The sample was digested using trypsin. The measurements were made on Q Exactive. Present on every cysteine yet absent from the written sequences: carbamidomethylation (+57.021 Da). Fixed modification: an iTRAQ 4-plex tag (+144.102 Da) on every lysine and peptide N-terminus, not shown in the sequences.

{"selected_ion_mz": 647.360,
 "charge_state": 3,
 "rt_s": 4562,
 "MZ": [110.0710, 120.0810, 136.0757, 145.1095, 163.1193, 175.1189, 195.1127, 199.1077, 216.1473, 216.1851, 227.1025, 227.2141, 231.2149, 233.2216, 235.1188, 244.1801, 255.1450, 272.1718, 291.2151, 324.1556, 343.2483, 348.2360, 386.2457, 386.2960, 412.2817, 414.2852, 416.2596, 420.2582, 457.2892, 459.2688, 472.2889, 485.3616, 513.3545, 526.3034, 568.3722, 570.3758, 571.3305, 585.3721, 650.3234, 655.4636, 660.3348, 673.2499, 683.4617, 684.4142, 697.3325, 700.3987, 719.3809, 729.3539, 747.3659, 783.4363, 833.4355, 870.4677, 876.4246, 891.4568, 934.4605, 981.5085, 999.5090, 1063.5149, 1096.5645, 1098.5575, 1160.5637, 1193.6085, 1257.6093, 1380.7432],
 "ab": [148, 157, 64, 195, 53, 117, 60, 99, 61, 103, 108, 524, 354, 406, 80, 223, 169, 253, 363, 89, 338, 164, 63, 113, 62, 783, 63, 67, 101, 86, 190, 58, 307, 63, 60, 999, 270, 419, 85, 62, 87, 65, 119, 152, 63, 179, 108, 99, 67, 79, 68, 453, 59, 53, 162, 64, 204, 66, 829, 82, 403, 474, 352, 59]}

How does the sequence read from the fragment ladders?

The precursor appears at m/z 647.360 with charge 3+; its neutral mass is 1939.058 Da.

From the C-terminus, the y series, with water plus one proton (19.018) as its origin:
y1 175.1189: +156.1011 = R
y2 272.1718: +97.0529 = P
y4 472.2889: +200.1171 = a gap that could be L/I + S, or T + V
y5 585.3721: +113.0832 = L/I
y6 700.3987: +115.0266 = D
y8 934.4605: +234.0618 = a gap that could be M(+15.99) + S
y9 1063.5149: +129.0544 = E
y10 1160.5637: +97.0488 = P
y11 1257.6093: +97.0456 = P
Spacing between the final y ion and MH+: 682.46 = an unread stretch

b ions: N-terminus first, starting mass one proton (1.007):
b1 244.1801: +243.1728 = V with the terminal +144.10
b2 343.2483: +99.0682 = V
b3 414.2852: +71.0369 = A
b4 513.3545: +99.0693 = V
b5 570.3758: +57.0213 = G
b6 683.4617: +113.0859 = L/I

Putting the steps together: VVAVGLPPE{234.0618}DL{200.1171}PR. This is not a full sequence. L stands for leucine or isoleucine, which have the same mass.

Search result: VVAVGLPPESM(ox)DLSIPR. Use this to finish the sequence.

The gap of 234.0618 is SM(ox), calculated 234.067.
The gap of 200.1171 is SI, calculated 200.116.
Calculated mass 1939.057 Da; observed 1939.058 Da.

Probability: 0.99
What each peak is: 175.1189 [y1]; 272.1718 [y2]; 472.2889 [y4]; 585.3721 [y5]; 700.3987 [y6]; 934.4605 [y8]; 1063.5149 [y9]; 1160.5637 [y10]; 1257.6093 [y11]; 244.1801 [b1]; 343.2483 [b2]; 414.2852 [b3]; 513.3545 [b4]; 570.3758 [b5]; 683.4617 [b6]; 255.1450 [y2-NH3]; 783.4363 [y7-CH4SO]; 870.4677 [y8-CH4SO]; 999.5090 [y9-CH4SO]; 1096.5645 [y10-CH4SO]; 216.1851 [a1]; 386.2960 [a3]; 485.3616 [a4]; 655.4636 [a6]; 195.1127 [int. PP]; 199.1077 [int. PE-CO]; 227.1025 [int. PE]; 324.1556 [int. PPE]; 673.2499 [int. PPESM(ox)D]; 145.1095 [whole tag]